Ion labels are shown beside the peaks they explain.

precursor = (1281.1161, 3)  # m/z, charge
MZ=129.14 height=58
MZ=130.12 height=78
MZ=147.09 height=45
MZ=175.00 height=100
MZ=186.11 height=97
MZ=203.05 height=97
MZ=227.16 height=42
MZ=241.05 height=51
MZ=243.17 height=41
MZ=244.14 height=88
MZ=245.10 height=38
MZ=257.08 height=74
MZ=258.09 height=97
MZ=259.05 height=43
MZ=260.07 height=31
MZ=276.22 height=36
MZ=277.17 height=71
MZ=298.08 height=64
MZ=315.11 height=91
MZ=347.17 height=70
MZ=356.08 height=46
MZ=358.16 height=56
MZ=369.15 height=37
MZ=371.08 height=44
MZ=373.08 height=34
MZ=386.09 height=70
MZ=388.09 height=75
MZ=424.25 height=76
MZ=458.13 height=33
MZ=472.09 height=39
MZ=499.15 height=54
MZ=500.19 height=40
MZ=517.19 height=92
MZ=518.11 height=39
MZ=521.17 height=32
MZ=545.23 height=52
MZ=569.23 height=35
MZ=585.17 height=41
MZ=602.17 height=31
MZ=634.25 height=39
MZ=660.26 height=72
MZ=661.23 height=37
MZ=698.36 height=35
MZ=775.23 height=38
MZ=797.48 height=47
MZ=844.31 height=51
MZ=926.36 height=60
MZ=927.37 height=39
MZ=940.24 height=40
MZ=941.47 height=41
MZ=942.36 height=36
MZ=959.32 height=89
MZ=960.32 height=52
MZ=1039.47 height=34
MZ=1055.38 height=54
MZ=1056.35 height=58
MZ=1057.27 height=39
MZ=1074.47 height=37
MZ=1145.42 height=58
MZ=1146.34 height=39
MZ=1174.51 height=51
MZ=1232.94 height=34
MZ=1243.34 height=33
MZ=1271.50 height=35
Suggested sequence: unidentified

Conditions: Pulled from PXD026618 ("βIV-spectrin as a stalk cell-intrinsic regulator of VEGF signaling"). The biological source of the sample is Mus musculus. Conditions of this sample: material: endothelial cells; extract: phosphopeptide enrichment, TiO2. The spectra were recorded on Orbitrap Fusion Lumos. Expect fragment mass errors of up to 0.5 m/z.